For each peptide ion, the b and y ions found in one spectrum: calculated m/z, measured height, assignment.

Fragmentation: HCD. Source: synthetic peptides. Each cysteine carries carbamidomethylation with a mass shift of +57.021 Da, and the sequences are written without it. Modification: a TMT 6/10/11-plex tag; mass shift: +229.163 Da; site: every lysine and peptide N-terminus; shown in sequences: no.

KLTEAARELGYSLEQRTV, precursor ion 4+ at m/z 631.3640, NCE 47
465.805 (100%) [b4^2]
501.323 (95%) [b5^2]
503.294 (89%) [y4]
832.452 (48%) [y7]
294.218 (44%) [b1^2]
536.842 (42%) [b6^2]
632.336 (42%) [y5]
745.420 (35%) [y6]
1052.537 (35%) [y9]
219.134 (25%) [y2]
587.428 (24%) [b1]
401.284 (23%) [b3^2]
350.760 (21%) [b2^2]
889.514 (20%) [b12^2]
995.516 (19%) [y8]
410.264 (18%) [b7^3]
564.335 (18%) [b11^3]
593.345 (18%) [b12^3]
845.998 (15%) [b11^2]
375.235 (13%) [y3]
1165.621 (13%) [y10]
764.467 (12%) [b10^2]
509.980 (11%) [b10^3]
1001.640 (11%) [b5]
118.086 (10%) [y1]

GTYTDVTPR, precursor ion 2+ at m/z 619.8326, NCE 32
767.377 (100%) [b5]
472.288 (79%) [y4]
967.493 (19%) [b7]
866.446 (15%) [b6]
272.172 (11%) [y2]
175.119 (8%) [y1]
388.239 (5%) [b2]
551.303 (5%) [b3]
652.350 (5%) [b4]
287.192 (4%) [b1]
851.426 (4%) [y7]
373.219 (3%) [y3]
688.362 (3%) [y6]
952.473 (3%) [y8]
1064.546 (3%) [b8]
587.315 (2%) [y5]

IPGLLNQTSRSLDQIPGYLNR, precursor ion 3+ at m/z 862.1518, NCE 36
1121.601 (100%) [y20^2]
343.254 (70%) [b1]
960.526 (38%) [y8]
719.383 (27%) [y6]
812.965 (27%) [b13^2]
175.119 (16%) [y1]
876.994 (14%) [b14^2]
933.536 (8%) [b15^2]
610.413 (5%) [b4]
723.497 (5%) [b5]
832.468 (5%) [y7]
1205.668 (5%) [b20^2]
1275.669 (5%) [y11]
837.540 (3%) [b6]
931.479 (3%) [y16^2]
988.021 (3%) [y17^2]
1010.573 (3%) [b17^2]
1044.563 (3%) [y18^2]
1073.074 (3%) [y19^2]
1075.553 (3%) [y9]
1092.105 (3%) [b18^2]
1188.637 (3%) [y10]

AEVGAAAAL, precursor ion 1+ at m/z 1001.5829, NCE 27
799.451 (100%) [b7]
728.414 (85%) [b6]
870.488 (85%) [b8]
657.377 (56%) [b5]
529.318 (50%) [b3]
430.250 (37%) [b2]
586.340 (25%) [b4]
301.207 (12%) [b1]
572.340 (2%) [y7]
701.383 (2%) [y8]

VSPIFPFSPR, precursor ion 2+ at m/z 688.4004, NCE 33
329.239 (100%) [b1]
416.271 (72%) [b2]
1047.562 (67%) [y9]
773.476 (57%) [b5]
960.530 (47%) [y8]
626.407 (32%) [b4]
603.325 (25%) [y5]
272.172 (18%) [y2]
750.393 (12%) [y6]
175.119 (11%) [y1]
1104.629 (11%) [b8]
1017.597 (10%) [b7]
359.204 (6%) [y3]
863.477 (3%) [y7]
870.529 (2%) [b6]
480.769 (1%) [y8^2]
506.272 (1%) [y4]
513.323 (1%) [b3]
524.285 (1%) [y9^2]

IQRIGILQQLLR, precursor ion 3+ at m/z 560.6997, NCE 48
175.119 (100%) [y1]
343.254 (44%) [b1]
576.377 (44%) [b8^2]
512.347 (38%) [b7^2]
455.805 (34%) [b6^2]
640.406 (28%) [b9^2]
471.313 (25%) [b2]
770.488 (24%) [y6]
657.404 (22%) [y5]
940.594 (22%) [y8]
314.211 (16%) [b3^2]
399.263 (16%) [b5^2]
529.346 (15%) [y4]
288.203 (14%) [y2]
401.287 (12%) [y3]
1053.678 (11%) [y9]
883.572 (8%) [y7]
753.490 (7%) [b11^2]
627.414 (6%) [b3]
1023.688 (5%) [b7]
910.604 (4%) [b6]
1151.746 (4%) [b8]
669.422 (3%) [y11^2]
797.519 (3%) [b5]
605.393 (2%) [y10^2]

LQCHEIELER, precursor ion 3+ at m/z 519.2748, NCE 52
343.254 (100%) [b1]
471.313 (95%) [b2]
175.119 (64%) [y1]
631.344 (34%) [b3]
417.246 (15%) [y3]
659.372 (13%) [y5]
546.288 (10%) [y4]
788.415 (8%) [y6]
304.162 (7%) [y2]
384.705 (6%) [b4^2]
449.226 (6%) [b5^2]
768.402 (3%) [b4]
925.474 (1%) [y7]

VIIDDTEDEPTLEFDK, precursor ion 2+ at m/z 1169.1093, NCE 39
329.239 (100%) [b1]
376.276 (88%) [y1]
442.323 (78%) [b2]
785.461 (45%) [b5]
670.434 (42%) [b4]
1078.598 (41%) [y7]
1130.578 (35%) [b8]
638.371 (32%) [y3]
555.407 (24%) [b3]
1259.620 (20%) [b9]
767.414 (19%) [y4]
491.303 (18%) [y2]
1207.641 (13%) [y8]
1015.551 (10%) [b7]
886.508 (8%) [b6]
1552.758 (8%) [y11]
880.498 (7%) [y5]
981.545 (5%) [y6]
1451.710 (5%) [y10]

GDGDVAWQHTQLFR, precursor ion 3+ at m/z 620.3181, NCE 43
574.267 (100%) [b4]
673.335 (28%) [b5]
744.373 (26%) [b6]
175.119 (17%) [y1]
664.378 (14%) [y5]
402.219 (11%) [b2]
801.437 (10%) [y6]
322.187 (6%) [y2]
563.330 (6%) [y4]
459.240 (5%) [b3]
435.271 (4%) [y3]
929.495 (4%) [y7]
287.192 (2%) [b1]
401.222 (2%) [y6^2]
1058.510 (1%) [b8]
1115.574 (1%) [y8]

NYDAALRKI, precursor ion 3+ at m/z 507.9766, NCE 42
622.303 (100%) [b3]
450.813 (89%) [y6^2]
489.360 (37%) [y2]
693.341 (36%) [b4]
344.213 (29%) [b1]
764.378 (29%) [b5]
507.276 (21%) [b2]
517.285 (8%) [b7^2]
589.858 (7%) [y8^2]
877.462 (5%) [b6]
323.234 (4%) [y3^2]
415.295 (4%) [y5^2]
379.776 (3%) [y4^2]
132.102 (2%) [y1]
829.582 (2%) [y5]
900.619 (2%) [y6]
1033.563 (2%) [b7]
1178.709 (2%) [y8]
645.461 (1%) [y3]
1015.646 (1%) [y7]